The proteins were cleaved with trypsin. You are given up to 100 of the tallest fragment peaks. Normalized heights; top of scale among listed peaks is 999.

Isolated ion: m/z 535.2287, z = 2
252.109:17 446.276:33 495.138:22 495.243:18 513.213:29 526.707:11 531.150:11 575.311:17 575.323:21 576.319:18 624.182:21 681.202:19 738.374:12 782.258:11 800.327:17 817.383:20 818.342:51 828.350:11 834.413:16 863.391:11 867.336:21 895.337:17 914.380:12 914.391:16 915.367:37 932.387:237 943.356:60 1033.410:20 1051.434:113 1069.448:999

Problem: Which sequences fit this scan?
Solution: HNY[Phospho]EGTLR
Reliability: 0.99
Alternatives: none in contention

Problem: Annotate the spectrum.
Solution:
252.109,b2+
446.276,y4+
495.138,b3+
526.707,prec-NH3++
531.150,int(Y[Phospho]EGT)
575.311,y5+
624.182,b4+
681.202,b5+
782.258,b6+
800.327,y6-H2O+
818.342,y6+
867.336,a7+
895.337,b7+
914.380,y7-H2O+
915.367,y7-NH3+
932.387,y7+
1069.448,prec+